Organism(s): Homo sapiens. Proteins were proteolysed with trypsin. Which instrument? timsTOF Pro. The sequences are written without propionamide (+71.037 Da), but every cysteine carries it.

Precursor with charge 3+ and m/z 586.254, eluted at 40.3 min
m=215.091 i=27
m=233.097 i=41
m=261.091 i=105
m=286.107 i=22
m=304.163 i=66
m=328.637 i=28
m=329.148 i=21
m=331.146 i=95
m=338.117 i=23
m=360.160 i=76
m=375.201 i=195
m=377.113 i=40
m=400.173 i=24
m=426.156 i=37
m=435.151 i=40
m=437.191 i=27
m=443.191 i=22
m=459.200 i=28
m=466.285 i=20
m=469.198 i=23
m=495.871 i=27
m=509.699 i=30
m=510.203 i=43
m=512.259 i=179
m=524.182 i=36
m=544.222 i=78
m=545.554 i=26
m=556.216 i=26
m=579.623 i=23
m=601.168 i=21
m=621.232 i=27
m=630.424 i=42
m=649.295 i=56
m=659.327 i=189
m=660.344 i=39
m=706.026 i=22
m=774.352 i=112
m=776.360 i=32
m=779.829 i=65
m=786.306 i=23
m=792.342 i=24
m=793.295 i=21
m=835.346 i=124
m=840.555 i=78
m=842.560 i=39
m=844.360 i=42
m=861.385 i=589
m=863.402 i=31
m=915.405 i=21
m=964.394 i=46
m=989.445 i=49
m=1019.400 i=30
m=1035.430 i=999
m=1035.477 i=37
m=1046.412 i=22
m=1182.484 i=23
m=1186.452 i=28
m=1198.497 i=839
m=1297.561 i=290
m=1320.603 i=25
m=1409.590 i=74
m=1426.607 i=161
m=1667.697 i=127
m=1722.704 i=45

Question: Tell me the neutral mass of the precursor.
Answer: Neutral mass: 1755.740 Da; formula: (m/z − 1.00728) × 3.

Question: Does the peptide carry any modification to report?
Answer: Modifications to report: none.

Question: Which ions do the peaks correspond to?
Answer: {"304.163": "y2", "375.201": "y3", "512.259": "y4", "659.327": "y5", "774.352": "y6", "861.385": "y7", "1035.430": "y8", "1198.497": "y9", "1297.561": "y10", "649.295": "y10++", "1426.607": "y11", "331.146": "b3", "844.360": "y7-NH3", "509.699": "y8-NH3++", "1409.590": "y11-NH3", "1667.697": "y13-H2O", "233.097": "internal ME-CO", "261.091": "internal ME", "338.117": "internal YC", "360.160": "internal MEV", "377.113": "internal CSD", "524.182": "internal CSDF"}

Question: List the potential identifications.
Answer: {"AQMEVYCSDFHAER": "99%"}

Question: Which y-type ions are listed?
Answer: y2, y3, y4, y5, y6, y7, y8, y9, y10 and y11.

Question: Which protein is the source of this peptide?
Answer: Optineurin (OPTN, Q96CV9), residues 466 to 479.

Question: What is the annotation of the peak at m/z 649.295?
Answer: The peak at m/z 649.295 is the ion y10++, which here means the last 10 residues (VYCSDFHAER), charge 2+.

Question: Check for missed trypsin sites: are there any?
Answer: No.